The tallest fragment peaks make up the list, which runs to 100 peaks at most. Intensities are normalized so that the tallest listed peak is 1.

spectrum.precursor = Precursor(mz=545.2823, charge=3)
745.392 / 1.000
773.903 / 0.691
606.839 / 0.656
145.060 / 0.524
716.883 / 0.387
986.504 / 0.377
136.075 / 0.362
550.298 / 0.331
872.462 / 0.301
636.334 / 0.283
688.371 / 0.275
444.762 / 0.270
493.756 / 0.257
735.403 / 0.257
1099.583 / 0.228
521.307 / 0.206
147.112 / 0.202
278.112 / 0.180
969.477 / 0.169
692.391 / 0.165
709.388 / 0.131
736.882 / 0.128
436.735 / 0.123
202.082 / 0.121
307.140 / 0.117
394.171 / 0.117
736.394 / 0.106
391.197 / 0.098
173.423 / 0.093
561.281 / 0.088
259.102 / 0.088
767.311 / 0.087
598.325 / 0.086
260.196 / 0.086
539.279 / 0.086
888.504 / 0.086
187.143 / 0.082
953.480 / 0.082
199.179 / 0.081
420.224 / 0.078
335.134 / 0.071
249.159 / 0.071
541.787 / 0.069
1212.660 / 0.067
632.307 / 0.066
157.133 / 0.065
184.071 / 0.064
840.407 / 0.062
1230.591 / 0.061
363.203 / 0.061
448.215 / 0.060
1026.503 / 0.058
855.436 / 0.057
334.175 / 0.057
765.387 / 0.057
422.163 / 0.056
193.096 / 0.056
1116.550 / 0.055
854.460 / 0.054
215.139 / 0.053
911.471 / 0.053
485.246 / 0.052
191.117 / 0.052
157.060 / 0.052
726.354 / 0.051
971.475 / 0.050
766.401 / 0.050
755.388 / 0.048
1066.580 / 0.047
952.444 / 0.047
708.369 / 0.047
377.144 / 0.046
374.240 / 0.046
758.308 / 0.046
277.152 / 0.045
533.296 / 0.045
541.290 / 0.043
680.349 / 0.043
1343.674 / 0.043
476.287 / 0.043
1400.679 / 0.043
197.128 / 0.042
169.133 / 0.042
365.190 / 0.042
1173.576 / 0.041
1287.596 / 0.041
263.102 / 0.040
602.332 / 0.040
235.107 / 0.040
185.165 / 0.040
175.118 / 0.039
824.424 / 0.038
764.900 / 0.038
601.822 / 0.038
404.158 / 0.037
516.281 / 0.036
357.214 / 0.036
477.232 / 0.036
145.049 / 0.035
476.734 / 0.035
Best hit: SGGGYLLNHVDFNLK 99%
Mods: none
Elemental formula: C74H112N20O22
Monoisotopic mass: 1632.8260 Da
Error: -0.6 ppm
Intensity explained: 73%
Bonds covered: 14 of 14
From protein: Sugar ABC transporter ATP-binding protein (WMQ36_02015, A0ABV1D022)
Protein positions: 278-292
Observed mass: 1632.825 Da
Order taken from the database: none
Interpreted peaks:
* 147.11 = y1
* 260.20 = y2
* 374.24 = y3
* 521.31 = y4
* 636.33 = y5
* 735.40 = y6
* 872.46 = y7
* 436.74 = y7(2+)
* 986.50 = y8
* 493.76 = y8(2+)
* 1099.58 = y9
* 550.30 = y9(2+)
* 606.84 = y10(2+)
* 688.37 = y11(2+)
* 716.88 = y12(2+)
* 745.39 = y13(2+)
* 773.90 = y14(2+)
* 145.06 = b2
* 202.08 = b3
* 259.10 = b4
* 422.16 = b5
* 357.21 = y3-NH3
* 855.44 = y7-NH3
* 969.48 = y8-NH3
* 485.25 = y8-NH3(2+)
* 541.29 = y9-H2O(2+)
* 541.79 = y9-NH3(2+)
* 598.33 = y10-NH3(2+)
* 708.37 = y12-NH3(2+)
* 736.39 = y13-H2O(2+)
* 736.88 = y13-NH3(2+)
* 764.90 = y14-H2O(2+)
* 765.39 = y14-NH3(2+)
* 184.07 = b3-H2O
* 404.16 = b5-H2O
* 394.17 = a5
* 539.28 = p-H2O(3+)
* 235.11 = int(DF-CO)
* 249.16 = int(YL-CO)
* 263.10 = int(DF)
* 277.15 = int(YL)
* 278.11 = int(GGY)
* 334.18 = int(GYL)
* 335.13 = int(GGGY)
* 365.19 = int(LNH)
* 377.14 = int(DFN)
* 391.20 = int(GGYL)
* 136.08 = Imm-Y

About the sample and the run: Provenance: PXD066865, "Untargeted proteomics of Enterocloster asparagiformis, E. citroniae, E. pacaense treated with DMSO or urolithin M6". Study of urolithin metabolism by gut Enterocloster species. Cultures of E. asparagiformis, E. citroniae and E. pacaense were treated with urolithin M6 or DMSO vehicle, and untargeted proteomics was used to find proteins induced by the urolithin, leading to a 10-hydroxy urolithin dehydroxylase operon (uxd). Experimental condition: material: cell lysate; treatment: vehicle (DMSO); time: 4 h. Digestion enzyme: trypsin. The instrument was Orbitrap Fusion.